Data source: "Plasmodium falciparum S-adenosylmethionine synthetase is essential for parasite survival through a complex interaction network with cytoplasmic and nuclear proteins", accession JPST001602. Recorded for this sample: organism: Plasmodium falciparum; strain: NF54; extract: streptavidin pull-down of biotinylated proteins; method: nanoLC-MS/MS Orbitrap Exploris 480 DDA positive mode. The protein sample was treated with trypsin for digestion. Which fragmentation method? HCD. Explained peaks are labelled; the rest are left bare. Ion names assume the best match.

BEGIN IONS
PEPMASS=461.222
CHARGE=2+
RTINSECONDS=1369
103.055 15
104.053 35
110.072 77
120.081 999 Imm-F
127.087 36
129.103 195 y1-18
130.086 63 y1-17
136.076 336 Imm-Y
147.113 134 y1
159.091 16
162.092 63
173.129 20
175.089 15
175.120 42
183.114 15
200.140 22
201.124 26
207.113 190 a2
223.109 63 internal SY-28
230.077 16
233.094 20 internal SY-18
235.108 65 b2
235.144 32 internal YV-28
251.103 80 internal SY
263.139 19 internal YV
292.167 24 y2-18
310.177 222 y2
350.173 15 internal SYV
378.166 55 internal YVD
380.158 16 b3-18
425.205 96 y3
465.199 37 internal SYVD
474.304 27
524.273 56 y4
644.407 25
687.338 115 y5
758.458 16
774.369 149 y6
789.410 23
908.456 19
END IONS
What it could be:
* FSYVDYK	99%
PTMs: none | Monoisotopic mass: 920.4280 Da | Matched intensity: 85% | Measured neutral mass: 920.429 Da | Residues the ladder does not order: none